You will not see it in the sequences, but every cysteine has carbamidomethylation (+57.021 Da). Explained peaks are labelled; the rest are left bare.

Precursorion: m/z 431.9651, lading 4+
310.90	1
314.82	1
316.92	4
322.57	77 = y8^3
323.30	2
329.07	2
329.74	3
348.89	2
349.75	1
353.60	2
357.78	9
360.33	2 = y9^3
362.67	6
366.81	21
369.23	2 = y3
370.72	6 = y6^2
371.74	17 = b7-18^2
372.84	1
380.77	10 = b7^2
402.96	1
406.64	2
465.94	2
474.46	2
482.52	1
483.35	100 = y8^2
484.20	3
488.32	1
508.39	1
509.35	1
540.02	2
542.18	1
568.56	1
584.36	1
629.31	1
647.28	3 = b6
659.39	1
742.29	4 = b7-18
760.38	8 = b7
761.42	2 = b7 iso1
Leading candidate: TTHYGSLPQK[+27.9949]SQHGR
Estimated probability: 70%
Other contenders: TTHYGSLPQKS[+27.9949]QHGR (15%)
The site of the modification is ambiguous.
Taxon: Mus musculus

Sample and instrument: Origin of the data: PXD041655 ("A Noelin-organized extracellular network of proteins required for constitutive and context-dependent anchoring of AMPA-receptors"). The study covers Mus musculus and Rattus norvegicus. The sample: method: Orbitrap Elite, nanoLC-MS/MS, CID top-10, positive; genotype: wild type; treatment: affinity purification with anti-GluA1-4 antibody mix. The enzyme used for digestion was trypsin. Fragmentation | CID. The fragment scans are low resolution (about ±0.5 m/z).